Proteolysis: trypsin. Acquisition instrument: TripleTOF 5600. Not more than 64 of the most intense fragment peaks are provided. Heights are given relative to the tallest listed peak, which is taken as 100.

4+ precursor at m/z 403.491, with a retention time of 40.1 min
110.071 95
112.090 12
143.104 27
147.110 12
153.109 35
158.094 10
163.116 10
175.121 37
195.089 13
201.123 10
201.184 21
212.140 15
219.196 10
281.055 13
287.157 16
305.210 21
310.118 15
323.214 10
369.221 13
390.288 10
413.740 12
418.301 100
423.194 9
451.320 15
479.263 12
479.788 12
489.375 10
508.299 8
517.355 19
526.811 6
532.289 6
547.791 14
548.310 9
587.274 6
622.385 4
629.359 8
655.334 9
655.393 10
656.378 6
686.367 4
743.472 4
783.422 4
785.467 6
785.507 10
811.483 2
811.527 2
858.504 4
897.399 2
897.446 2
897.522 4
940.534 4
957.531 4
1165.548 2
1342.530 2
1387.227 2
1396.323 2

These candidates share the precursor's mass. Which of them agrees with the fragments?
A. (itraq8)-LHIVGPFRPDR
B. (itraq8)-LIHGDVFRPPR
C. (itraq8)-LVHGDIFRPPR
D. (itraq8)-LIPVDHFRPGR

C - (itraq8)-LVHGDIFRPPR.

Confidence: 0.99
Fragment matches:
- Imm-H, 110.071
- y1-17, 158.094
- y1, 175.121
- cleaved tag, 305.210
- y3, 369.221
- b5^2+, 413.740
- b1, 418.301
- int. HGDI, 423.194
- y8^2+, 479.263
- a2, 489.375
- y4-17, 508.299
- int. DIFR, 532.289
- y9^2+, 547.791
- y6, 785.467
- y8, 957.531